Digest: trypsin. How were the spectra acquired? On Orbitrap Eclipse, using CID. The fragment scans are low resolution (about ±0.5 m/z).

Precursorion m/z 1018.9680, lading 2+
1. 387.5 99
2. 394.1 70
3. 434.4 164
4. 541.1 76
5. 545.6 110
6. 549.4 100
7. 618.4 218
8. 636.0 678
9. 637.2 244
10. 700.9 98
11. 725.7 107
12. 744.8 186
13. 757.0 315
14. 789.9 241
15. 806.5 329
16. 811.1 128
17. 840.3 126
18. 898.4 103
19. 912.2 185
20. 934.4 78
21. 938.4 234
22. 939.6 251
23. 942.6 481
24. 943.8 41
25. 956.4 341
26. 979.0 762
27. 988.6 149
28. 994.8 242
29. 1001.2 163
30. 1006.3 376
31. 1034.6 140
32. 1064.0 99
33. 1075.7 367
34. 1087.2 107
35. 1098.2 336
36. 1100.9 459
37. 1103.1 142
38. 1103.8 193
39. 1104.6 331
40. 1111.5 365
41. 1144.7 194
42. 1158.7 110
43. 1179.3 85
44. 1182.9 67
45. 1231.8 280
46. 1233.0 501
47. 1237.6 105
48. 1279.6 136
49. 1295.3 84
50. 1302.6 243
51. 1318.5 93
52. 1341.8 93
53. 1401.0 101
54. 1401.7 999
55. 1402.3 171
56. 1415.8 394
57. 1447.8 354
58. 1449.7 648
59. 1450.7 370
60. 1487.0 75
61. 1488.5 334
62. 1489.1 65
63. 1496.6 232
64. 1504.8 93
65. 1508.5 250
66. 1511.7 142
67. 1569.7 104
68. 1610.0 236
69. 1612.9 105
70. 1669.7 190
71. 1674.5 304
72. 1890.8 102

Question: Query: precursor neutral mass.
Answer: (m/z − 1.00728) × 2 = 2035.921 Da.

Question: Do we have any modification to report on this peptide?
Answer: Yes. Mods: a TMTpro tag on the N-terminus.

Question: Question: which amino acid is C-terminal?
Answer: The residue is glutamine (Q).

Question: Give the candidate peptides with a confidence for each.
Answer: [+304.2071]-YVEDYEQGLSGETDQ (confidence 99%)

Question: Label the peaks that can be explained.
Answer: b9 = 1401.7, y6 = 636.0, b5-18 = 956.4, b10 = 1488.5, y8 = 806.5, b12 = 1674.5, y6 isotope = 637.2, b4 = 811.1, y14 = 1569.7, b14 = 1890.8, b2-18 or y5 = 549.4, y9 = 934.4

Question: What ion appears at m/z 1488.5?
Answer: m/z 1488.5 corresponds to b10, i.e. the first 10 residues (YVEDYEQGLS), charge 1+.

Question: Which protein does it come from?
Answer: P2X purinoceptor (P2rx4, Q9Z257), residues 374 to 388.